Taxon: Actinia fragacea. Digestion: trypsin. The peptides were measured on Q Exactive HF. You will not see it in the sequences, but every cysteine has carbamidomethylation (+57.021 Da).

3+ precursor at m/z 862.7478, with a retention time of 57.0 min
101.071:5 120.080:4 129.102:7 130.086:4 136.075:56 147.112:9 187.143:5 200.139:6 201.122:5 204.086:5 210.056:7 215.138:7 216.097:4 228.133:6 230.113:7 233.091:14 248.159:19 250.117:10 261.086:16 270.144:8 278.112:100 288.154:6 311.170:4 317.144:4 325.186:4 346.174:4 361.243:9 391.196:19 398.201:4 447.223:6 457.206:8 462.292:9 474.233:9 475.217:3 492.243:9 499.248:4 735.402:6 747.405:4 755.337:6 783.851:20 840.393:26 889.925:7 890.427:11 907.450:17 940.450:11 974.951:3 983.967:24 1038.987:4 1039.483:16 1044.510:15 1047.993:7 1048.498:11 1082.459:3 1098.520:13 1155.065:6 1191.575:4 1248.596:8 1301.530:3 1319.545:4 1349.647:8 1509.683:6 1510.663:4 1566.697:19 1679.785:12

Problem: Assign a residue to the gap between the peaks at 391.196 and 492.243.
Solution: The peaks are 101.047 apart, matching threonine (T) with residue mass 101.048.

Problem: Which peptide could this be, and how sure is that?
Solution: YNLTQSTVLGCTGFHGDCLTLTK
Assignment confidence: 99%

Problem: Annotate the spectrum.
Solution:
  278.112 b2
  136.075 immonium Y
  840.393 b15^2
  983.967 y18^2
  783.851 y14^2
  1566.697 y14
  391.196 b3
  248.159 y2
  907.450 b8
  1039.483 y19-NH3^2
  261.086 b2-NH3
  1044.510 y9
  1098.520 y20^2
  1679.785 b15
  940.450 y17^2
  1048.498 y19^2 M+1
  890.427 b8-NH3
  250.117 a2
  361.243 y3
  147.112 y1
  492.243 b4
  474.233 b4-H2O
  462.292 y4
  270.144 internal STV-H2O
  1248.596 y11
  1349.647 y12
  1047.993 y19^2
  215.138 internal LT
  129.102 y1-H2O
  889.925 y16^2
  230.113 internal TQ
  755.337 y13^2
  735.402 y6
  1155.065 y21^2
  200.139 internal NL-CO
  288.154 internal STV
  228.133 internal NL
  1509.683 y13
  101.071 immonium Q
  201.122 internal TV
  187.143 internal LT-CO
  120.080 immonium F
  317.144 internal TQS
  216.097 internal QS
  130.086 y1-NH3
  1038.987 y19-H2O^2
  1191.575 y10
  475.217 b4-NH3

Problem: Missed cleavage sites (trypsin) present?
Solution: No missed sites.